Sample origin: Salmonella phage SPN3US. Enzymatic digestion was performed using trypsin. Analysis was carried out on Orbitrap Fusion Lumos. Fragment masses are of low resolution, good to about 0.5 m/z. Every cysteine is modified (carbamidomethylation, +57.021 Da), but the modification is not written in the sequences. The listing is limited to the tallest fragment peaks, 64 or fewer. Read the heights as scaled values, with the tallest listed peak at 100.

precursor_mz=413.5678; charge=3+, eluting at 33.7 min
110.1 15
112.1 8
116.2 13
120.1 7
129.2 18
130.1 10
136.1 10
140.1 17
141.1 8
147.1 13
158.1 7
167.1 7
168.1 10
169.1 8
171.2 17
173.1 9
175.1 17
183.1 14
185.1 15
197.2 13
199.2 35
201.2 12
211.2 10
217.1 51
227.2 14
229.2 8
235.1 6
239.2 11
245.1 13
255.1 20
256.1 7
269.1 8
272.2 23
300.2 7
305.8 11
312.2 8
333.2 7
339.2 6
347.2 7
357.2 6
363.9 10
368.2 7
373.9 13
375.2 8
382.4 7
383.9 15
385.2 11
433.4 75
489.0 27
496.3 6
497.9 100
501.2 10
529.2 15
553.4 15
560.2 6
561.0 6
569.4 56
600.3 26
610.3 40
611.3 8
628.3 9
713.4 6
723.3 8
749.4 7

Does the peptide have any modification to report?
Yes. Modification entry: methylation on E2.

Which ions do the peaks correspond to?
175.1 -> y1 +R; 272.2 -> y2 +P; 610.3 -> y5 +PLQ; 305.8 -> y5^2; 383.9 -> y6^2 +R; 433.4 -> y7^2 +V; 497.9 -> y8^2 +E; 569.4 -> y9^2 +E[+14.0157]; 245.1 -> b2 +TE[+14.0157]; 363.9 -> b6^2; 158.1 -> y1-NH3; 255.1 -> y2-NH3; 496.3 -> y4-NH3; 217.1 -> a2; 611.3 -> y5 13C

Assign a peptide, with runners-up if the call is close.
TE[+14.0157]EVRPLQPR (90%)

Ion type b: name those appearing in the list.
b2 and b6.

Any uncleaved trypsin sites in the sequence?
It has none.